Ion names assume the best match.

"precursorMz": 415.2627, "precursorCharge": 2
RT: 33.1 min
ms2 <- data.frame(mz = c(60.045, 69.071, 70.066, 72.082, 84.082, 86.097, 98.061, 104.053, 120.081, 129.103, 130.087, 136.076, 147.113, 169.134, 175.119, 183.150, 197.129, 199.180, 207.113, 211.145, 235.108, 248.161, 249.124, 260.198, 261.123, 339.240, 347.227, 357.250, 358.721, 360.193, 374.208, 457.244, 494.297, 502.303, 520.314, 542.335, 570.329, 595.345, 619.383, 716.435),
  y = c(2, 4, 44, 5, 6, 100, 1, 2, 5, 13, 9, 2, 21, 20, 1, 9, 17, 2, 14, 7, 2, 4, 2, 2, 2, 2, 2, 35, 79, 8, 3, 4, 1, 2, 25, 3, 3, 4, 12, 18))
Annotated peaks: 147.113 y1 +K, 260.198 y2 +L, 357.250 y3 +P, 520.314 y4 +Y, 619.383 y5 +V, 716.435 y6 +P, 358.721 y6^2+, 211.145 b2 +IP, 570.329 b5 +VYP, 129.103 y1-18, 130.087 y1-17, 339.240 y3-18, 502.303 y4-18, 183.150 a2, 542.335 a5, 169.134 int(PV-28), 197.129 int(PV), 261.123 int(YP), 360.193 int(PVY), 374.208 int(YPL), 457.244 int(PVYP), 70.066 Imm-P, 72.082 Imm-V, 84.082 Imm-K-17, 86.097 Imm-L/I, 136.076 Imm-Y
Candidate peptides: {"IPVYPLK": 0.99}
PTMs: none | Formula: C42H68N8O9 | Precursor mass error: -0.1 ppm | Bond coverage: 6 of 6 | Residues the ladder does not order: none

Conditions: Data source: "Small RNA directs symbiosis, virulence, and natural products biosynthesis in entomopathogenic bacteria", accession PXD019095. The sample originates from Photorhabdus laumondii. Digestion protease: trypsin. Recorded on Q Exactive.